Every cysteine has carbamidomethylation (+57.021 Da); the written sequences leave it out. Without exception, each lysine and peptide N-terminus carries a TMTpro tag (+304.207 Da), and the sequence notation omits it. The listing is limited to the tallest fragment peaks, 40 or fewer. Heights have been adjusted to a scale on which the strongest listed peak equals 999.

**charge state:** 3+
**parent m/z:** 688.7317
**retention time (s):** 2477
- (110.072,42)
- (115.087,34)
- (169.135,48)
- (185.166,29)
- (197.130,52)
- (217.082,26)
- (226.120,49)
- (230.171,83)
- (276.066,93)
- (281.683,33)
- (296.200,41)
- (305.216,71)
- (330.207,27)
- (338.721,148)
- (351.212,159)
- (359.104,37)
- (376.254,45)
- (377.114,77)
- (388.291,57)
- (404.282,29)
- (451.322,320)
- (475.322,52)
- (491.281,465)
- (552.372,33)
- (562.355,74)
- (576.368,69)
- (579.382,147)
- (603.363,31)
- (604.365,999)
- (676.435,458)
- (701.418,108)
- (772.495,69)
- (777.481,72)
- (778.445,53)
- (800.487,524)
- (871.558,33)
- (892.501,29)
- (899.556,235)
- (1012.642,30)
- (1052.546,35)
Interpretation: ADIPVVICDTPQK (99%)
Modifications: only the fixed ones; Explained intensity: 88%; Backbone bonds with an ion: 11 of 12; From protein: Long-chain-fatty-acid--CoA ligase 5 (Acsl5, Q8JZR0); Protein positions: 178-190
Ion assignments: y(1) (451.322), y(2) (579.382), y(3) (676.435), y(3)++ (338.721), y(4) (777.481), y(6) (1052.546), b(1) (376.254), b(2) (491.281), b(3) (604.365), b(4) (701.418), b(5) (800.487), b(6) (899.556), b(7) (1012.642), y(2)-NH3 (562.355), y(2)-NH3++ (281.683), y(3)-NH3++ (330.207), y(11)-H2O++ (778.445), a(3) (576.368), a(5) (772.495), a(6) (871.558), int. PV-CO (169.135), int. PV (197.130), int. DT (217.082), int. PQ (226.120), int. CD (276.066), int. PVV (296.200), int. CDT-H2O (359.104), int. CDT (377.114), intact tag (305.216)

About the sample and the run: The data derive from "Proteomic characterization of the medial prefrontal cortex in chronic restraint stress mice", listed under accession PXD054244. Taxon: Mus musculus. Recorded for this sample: material: medial prefrontal cortex. Enzyme: trypsin. The mass spectrometer used for acquisition was Orbitrap Fusion Lumos.